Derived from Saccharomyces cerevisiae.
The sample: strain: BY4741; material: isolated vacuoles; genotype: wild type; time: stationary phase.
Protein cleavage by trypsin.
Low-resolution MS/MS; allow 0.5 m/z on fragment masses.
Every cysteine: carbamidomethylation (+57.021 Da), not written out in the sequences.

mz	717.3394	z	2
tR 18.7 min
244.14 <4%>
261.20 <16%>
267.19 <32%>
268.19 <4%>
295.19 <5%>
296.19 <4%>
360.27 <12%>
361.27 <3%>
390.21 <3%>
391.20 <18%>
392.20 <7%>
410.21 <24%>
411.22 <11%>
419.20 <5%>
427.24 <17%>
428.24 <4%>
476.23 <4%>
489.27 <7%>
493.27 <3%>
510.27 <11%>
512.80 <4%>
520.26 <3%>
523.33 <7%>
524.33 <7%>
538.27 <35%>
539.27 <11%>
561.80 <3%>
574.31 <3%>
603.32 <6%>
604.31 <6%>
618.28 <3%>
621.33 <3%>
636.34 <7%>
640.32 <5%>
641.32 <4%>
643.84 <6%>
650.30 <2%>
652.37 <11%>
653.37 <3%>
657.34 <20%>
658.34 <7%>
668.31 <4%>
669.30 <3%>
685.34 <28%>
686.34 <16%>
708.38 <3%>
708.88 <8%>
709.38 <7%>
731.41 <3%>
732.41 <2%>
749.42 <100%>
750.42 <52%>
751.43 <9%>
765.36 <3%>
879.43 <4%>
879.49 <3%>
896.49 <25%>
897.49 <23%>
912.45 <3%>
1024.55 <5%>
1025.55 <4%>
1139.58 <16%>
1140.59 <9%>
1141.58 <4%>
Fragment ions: 244.14: y2-NH3; 261.20: y2; 267.19: a2; 295.19: b2; 360.27: y3; 361.27: y3 13C; 410.21: b3; 510.27: a4; 512.80: y8^2; 520.26: b4-H2O; 523.33: y4; 538.27: b4; 539.27: b4 13C; 643.84: y10^2; 652.37: y5; 653.37: y5 13C; 657.34: a5; 668.31: b5-NH3; 685.34: b5; 686.34: b5 13C; 708.38: precursor-H2O^2; 731.41: y6-H2O; 749.42: y6; 750.42: y6 13C; 765.36: b6-NH3; 879.43: y7-NH3; 896.49: y7; 1024.55: y8; 1025.55: y8 13C; 1139.58: y9; 1140.59: y9 13C
Putative peptide: FFDQFPEYVNK
ID confidence: high, 99%
Modifications: none; Chemical formula: C70H92N14O19; Precursor error: -1.4 ppm; Intensity explained: 70%; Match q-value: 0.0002; Protein match: Carboxypeptidase Y (PRC1, P00729); Organism: Saccharomyces cerevisiae; Precursor neutral mass: 1432.664 Da; Termini: one end was not made by the enzyme; Residues the ladder does not order: N10-K11